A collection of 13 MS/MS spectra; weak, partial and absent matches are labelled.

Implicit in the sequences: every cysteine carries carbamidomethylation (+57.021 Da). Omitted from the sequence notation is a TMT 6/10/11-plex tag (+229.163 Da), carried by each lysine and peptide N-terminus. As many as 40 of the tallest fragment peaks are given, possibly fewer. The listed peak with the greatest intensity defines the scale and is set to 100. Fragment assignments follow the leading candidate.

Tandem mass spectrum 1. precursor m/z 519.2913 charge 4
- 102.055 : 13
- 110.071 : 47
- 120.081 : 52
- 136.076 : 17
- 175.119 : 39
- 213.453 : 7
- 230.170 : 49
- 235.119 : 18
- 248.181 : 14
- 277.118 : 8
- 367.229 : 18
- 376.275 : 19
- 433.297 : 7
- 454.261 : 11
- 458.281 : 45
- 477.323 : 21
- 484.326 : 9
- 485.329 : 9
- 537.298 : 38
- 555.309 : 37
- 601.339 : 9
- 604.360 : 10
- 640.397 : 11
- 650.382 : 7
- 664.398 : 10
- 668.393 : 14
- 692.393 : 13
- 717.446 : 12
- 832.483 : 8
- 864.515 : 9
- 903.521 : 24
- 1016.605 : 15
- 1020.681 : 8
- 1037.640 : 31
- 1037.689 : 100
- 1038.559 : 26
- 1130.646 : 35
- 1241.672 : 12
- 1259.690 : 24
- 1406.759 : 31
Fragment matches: y(1) +R (175.119), y(5) (832.483), y(6) +A (903.521), y(7) +L (1016.605), y(8) +N (1130.646), y(9) +E (1259.690), y(10) +F (1406.759), b(1) +H (367.229), b(2) +S (454.261), b(3) +T (555.309), b(4) +I (668.393), y(9)-H2O (1241.672), b(3)-H2O (537.298), b(4)-H2O (650.382), a(4) (640.397), FE internal (277.118), imm E (102.055), imm H (110.071), imm F (120.081), cleaved tag (230.170)
Peptide: HSTIFENLANKADR [99%]
Mods: only the fixed ones
Residues the ladder does not order: N10-D13

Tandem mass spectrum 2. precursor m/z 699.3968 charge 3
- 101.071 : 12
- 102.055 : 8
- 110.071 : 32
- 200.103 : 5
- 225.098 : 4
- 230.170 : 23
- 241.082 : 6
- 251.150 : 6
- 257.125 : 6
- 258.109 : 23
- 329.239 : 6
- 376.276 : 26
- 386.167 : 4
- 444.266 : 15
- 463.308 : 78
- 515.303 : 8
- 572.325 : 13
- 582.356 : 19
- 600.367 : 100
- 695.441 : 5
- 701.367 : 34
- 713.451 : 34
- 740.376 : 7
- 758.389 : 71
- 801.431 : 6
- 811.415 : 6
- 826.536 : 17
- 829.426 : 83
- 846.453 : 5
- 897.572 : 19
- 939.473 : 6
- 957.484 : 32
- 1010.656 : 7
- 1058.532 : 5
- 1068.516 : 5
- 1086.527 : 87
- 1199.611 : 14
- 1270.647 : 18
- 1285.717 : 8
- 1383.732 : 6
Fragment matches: y(1) +K (376.276), y(2) +S (463.308), y(3) +H (600.367), y(4) +L (713.451), y(5) +L (826.536), y(6) +A (897.572), y(7) +L (1010.656), b(1) +V (329.239), b(2) +D (444.266), b(3) +A (515.303), b(4) +G (572.325), b(5) +E (701.367), b(6) +G (758.389), b(7) +A (829.426), b(8) +Q (957.484), b(9) +E (1086.527), b(10) +L (1199.611), b(11) +A (1270.647), b(12) +L (1383.732), y(3)-H2O (582.356), y(4)-H2O (695.441), b(6)-H2O (740.376), b(7)-H2O (811.415), b(8)-H2O (939.473), b(9)-H2O (1068.516), a(7) (801.431), a(9) (1058.532), AQ internal (200.103), HS internal (225.098), LH internal (251.150), GAQ internal (257.125), QE internal (258.109), EGAQ internal (386.167), imm Q (101.071), imm E (102.055), imm H (110.071), cleaved tag (230.170)
Peptide: VDAGEGAQELALLHSK [99%]
Mods: only the fixed ones
Residues the ladder does not order: none

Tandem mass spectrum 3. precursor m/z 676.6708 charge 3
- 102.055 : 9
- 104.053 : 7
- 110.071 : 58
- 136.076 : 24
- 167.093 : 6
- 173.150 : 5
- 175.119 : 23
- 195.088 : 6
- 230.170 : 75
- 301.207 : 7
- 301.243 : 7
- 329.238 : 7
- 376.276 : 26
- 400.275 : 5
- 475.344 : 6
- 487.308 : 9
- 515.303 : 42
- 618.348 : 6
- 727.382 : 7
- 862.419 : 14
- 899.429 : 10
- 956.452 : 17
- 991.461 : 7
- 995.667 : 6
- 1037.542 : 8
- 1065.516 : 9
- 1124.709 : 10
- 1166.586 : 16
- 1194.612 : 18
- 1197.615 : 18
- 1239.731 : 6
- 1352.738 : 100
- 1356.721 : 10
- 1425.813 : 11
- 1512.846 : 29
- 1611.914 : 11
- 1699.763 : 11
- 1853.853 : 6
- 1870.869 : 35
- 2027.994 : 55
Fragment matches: y(1) +R (175.119), y(6) (1037.542), y(7) +E (1166.586), y(12) (1699.763), b(1) +V (329.238), b(3) +SA (487.308), b(4) +M (618.348), b(6) +ED (862.419), b(7) +E (991.461), a(1) (301.243), parent (2027.994), imm E (102.055), imm M (104.053), cleaved tag (230.170)
Peptide: VSAMEDEMNEMKR [98%]
Mods: only the fixed ones
Residues the ladder does not order: S2-A3, E5-D6, M8-K12

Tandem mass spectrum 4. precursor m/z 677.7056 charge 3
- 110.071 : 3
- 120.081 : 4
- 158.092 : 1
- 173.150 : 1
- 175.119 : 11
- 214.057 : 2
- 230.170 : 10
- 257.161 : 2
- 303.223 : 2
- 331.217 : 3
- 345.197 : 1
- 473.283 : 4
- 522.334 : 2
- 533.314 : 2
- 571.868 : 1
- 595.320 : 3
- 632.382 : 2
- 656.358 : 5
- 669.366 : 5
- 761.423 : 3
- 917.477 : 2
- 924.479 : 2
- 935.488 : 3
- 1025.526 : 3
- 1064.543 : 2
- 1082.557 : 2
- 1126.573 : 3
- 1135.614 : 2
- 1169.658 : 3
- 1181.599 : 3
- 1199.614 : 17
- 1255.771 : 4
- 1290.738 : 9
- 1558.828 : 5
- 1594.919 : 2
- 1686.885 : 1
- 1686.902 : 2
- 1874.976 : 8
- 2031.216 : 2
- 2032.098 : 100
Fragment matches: y(1) +R (175.119), y(4) +QAV (473.283), y(8) (1169.658), y(13) (1686.902), b(1) +D (345.197), b(10) (1558.828), b(11) +Q (1686.885), y(1)-NH3 (158.092), y(2)-NH3 (257.161), imm H (110.071), imm F (120.081), cleaved tag (230.170)
Peptide: DLAAFDKSHDQAVR [90%]
Mods: only the fixed ones
Residues the ladder does not order: L2-D6, K7-D10, A12-V13

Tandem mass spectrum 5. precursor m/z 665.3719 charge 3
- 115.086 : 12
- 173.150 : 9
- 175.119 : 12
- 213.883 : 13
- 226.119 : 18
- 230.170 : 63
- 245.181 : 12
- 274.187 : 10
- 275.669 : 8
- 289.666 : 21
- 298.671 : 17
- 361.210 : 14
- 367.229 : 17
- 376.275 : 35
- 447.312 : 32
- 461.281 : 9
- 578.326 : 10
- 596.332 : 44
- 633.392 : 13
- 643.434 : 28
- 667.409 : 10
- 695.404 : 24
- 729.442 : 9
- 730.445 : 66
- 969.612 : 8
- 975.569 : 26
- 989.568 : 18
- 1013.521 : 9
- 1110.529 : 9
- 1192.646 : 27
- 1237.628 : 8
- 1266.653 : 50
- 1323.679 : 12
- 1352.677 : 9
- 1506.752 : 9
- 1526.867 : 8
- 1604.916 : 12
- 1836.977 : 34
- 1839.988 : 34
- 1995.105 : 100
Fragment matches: y(1) +K (376.275), y(2) 2+ +I (245.181), y(4) +PG (643.434), y(10) (1604.916), b(4) (975.569), b(6) 2+ +TD (596.332), cleaved tag (230.170)
Peptide: CLKDTDCPGIK [99%]
Mods: only the fixed ones
Residues the ladder does not order: L2-D4, T5-D6, P8-G9

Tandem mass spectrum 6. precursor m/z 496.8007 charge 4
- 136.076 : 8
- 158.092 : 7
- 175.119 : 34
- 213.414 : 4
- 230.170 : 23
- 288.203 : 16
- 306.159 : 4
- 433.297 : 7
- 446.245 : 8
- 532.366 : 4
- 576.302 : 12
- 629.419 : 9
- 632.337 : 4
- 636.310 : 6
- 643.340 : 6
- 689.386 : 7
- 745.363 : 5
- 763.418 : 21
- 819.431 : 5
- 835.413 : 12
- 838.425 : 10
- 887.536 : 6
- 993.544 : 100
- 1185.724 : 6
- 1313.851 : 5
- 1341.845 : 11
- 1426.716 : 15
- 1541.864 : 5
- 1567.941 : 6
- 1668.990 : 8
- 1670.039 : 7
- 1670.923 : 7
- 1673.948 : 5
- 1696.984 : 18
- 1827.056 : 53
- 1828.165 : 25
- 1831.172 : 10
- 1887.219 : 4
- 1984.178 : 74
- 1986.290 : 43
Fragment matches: y(1) +R (175.119), y(2) +L (288.203), y(5) +PEE (643.340), b(4) (887.536), b(6) +PK (1341.845), b(8) +PE (1567.941), b(9) +E (1696.984), y(1)-NH3 (158.092), a(6) (1313.851), a(9) (1668.990), parent (1984.178), cleaved tag (230.170)
Peptide: EGKNPKPEELR [99%]
Mods: only the fixed ones
Residues the ladder does not order: E1-N4, P5-K6, P7-E8

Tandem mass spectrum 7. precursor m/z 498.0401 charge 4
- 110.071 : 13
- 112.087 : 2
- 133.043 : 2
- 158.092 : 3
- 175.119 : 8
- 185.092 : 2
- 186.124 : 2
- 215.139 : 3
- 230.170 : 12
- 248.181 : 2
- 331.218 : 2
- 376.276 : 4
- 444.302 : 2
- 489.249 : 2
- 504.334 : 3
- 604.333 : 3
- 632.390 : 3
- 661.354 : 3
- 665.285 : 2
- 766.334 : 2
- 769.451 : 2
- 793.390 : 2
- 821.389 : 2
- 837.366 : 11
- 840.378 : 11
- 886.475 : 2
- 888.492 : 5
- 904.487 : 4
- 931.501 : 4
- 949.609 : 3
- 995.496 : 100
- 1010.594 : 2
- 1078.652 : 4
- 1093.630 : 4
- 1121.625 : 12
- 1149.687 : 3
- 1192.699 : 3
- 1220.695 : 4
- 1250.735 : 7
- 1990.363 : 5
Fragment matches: y(1) +K (376.276), y(2) +Q (504.334), y(3) +Q (632.390), y(4) +H (769.451), b(9) (1121.625), b(10) +V (1220.695), y(10)-NH3 2+ (661.354), a(9) (1093.630), a(10) (1192.699), imm H (110.071), imm R-NH3 (112.087), cleaved tag (230.170)
Peptide: RPPAPSGTQVHQQK [90%]
Mods: only the fixed ones
Residues the ladder does not order: R1-Q9

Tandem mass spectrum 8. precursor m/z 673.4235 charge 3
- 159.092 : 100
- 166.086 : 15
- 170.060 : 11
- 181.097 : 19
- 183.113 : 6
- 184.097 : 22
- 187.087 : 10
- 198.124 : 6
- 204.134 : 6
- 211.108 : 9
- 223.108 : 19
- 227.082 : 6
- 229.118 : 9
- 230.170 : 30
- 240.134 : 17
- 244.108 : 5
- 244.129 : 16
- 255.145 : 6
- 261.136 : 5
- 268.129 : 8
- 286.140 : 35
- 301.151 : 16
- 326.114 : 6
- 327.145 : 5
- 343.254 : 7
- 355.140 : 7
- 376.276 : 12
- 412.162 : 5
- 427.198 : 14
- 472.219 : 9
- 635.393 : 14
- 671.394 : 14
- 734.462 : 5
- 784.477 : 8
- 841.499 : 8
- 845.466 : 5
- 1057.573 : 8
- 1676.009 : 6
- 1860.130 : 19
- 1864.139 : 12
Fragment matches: y(1) +K (376.276), y(10) (1676.009), b(1) +I (343.254), b(5) (845.466), cleaved tag (230.170)
Peptide: IIMEEVVKLEK [90%]
Mods: only the fixed ones
Residues the ladder does not order: I2-E5, V6-E10

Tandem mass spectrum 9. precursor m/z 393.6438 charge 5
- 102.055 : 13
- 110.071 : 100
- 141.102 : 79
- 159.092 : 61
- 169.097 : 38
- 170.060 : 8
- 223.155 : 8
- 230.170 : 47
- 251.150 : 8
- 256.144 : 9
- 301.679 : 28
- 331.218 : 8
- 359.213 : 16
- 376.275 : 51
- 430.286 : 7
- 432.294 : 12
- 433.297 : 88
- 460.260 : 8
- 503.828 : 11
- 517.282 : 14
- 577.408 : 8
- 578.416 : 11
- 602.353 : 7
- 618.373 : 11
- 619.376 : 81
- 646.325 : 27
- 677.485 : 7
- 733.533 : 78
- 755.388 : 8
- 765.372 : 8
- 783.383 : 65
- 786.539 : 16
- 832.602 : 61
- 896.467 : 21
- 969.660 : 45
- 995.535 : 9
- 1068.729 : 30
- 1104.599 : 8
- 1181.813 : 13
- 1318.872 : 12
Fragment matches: y(1) +K (376.275), y(2) +K (733.533), y(3) +V (832.602), y(4) +H (969.660), y(5) +V (1068.729), y(6) +L (1181.813), y(7) +H (1318.872), b(1) +E (359.213), b(2) +T (460.260), b(3) +G (517.282), b(4) +E (646.325), b(5) +H (783.383), b(6) +L (896.467), b(7) +V (995.535), b(5)-H2O (765.372), a(1) (331.218), a(5) (755.388), HL-CO internal (223.155), HL internal (251.150), imm E (102.055), imm H (110.071), cleaved tag (230.170)
Peptide: ETGEHLVHVKK [99%]
Mods: only the fixed ones
Residues the ladder does not order: none

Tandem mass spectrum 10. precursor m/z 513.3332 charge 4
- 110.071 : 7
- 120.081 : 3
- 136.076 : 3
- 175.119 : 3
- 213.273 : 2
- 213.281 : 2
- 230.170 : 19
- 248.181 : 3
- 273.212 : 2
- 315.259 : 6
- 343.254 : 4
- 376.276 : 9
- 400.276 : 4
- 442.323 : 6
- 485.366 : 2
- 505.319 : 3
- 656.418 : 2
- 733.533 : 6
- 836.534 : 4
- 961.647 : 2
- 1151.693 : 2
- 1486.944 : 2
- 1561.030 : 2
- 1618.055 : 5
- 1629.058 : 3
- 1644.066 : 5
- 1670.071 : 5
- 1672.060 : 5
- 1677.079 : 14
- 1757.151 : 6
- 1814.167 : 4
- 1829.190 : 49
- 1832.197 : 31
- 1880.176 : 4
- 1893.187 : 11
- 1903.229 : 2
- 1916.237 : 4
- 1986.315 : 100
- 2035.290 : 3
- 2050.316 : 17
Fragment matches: y(1) +K (376.276), y(2) +K (733.533), y(4) +LD (961.647), y(7) +KEI (1561.030), b(1) +L (343.254), y(8)-CH4SO (1644.066), a(1) (315.259), parent (2050.316), cleaved tag (230.170)
Peptide: LM(+15.99)KEILDKK [85%]
Mods: oxidation on M2
Residues the ladder does not order: K3-I5, L6-D7

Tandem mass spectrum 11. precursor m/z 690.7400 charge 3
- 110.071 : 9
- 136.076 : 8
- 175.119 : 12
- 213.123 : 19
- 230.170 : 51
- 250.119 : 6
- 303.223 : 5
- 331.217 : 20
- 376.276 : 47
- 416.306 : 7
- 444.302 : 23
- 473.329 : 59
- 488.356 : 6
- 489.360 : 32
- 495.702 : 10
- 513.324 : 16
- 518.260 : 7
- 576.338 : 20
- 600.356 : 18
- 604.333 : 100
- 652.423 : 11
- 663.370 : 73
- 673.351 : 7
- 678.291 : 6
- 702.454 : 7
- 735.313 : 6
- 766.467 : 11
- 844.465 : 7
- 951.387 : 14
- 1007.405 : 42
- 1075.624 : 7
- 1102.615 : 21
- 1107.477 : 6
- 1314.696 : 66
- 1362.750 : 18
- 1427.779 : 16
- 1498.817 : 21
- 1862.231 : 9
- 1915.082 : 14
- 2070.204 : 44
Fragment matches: y(1) +K (376.276), y(2) +P (473.329), b(6) (1102.615), b(8) +PD (1314.696), b(9) +I (1427.779), b(10) +A (1498.817), a(1) (331.217), parent (2070.204), cleaved tag (230.170)
Peptide: EAKGEEPDIAVPK [99%]
Mods: only the fixed ones
Residues the ladder does not order: E1-E6, P7-D8

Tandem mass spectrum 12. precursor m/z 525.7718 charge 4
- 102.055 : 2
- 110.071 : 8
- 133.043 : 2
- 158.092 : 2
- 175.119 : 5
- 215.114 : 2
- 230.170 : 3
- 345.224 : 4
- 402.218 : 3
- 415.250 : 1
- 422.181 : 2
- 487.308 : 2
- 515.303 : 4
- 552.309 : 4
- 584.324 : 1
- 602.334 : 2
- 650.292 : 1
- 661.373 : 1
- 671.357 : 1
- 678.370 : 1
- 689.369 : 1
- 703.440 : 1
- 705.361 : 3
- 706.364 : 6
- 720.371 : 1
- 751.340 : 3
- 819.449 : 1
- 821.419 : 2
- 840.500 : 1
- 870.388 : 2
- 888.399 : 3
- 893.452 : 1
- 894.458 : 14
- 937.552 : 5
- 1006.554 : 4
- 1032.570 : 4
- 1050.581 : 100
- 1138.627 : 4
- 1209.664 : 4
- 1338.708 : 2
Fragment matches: y(1) +R (175.119), y(4) +GNK (703.440), y(5) +H (840.500), y(6) +P (937.552), y(8) +SN (1138.627), y(9) +A (1209.664), y(10) +E (1338.708), b(2) +DG (402.218), b(3) +I (515.303), b(4) +S (602.334), y(1)-NH3 (158.092), b(4)-H2O (584.324), a(3) (487.308), imm E (102.055), imm H (110.071), imm C(cam) (133.043), cleaved tag (230.170)
Peptide: DGISCEASNPHGNKR [99%]
Mods: only the fixed ones
Residues the ladder does not order: D1-G2, S8-N9, G12-K14

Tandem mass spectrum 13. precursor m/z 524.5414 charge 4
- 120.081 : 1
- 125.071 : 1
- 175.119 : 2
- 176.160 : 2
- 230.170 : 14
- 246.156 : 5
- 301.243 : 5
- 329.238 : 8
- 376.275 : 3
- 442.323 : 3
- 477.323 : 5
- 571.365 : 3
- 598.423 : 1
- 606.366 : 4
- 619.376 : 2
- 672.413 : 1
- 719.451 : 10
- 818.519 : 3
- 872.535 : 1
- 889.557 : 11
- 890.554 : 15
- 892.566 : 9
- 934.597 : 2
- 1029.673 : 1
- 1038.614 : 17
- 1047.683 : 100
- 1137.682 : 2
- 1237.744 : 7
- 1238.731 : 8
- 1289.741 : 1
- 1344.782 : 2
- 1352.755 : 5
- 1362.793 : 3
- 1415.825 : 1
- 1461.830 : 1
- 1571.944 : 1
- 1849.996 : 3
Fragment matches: y(1) +R (175.119), y(2) +A (246.156), b(12) (1849.996), imm F (120.081), cleaved tag (230.170)
Peptide: RQQEGFKGTFPDAR [60%]

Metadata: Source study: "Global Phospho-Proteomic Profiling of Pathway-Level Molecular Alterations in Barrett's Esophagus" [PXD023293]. organism=Homo sapiens. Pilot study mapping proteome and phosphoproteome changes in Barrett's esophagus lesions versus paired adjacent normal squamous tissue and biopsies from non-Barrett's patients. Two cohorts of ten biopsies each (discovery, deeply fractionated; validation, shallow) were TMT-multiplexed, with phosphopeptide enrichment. Digestion was done with trypsin. MS instrument: Q Exactive HF-X. Processing: isotope clusters collapsed and converted to charge 1; other peaks left as measured.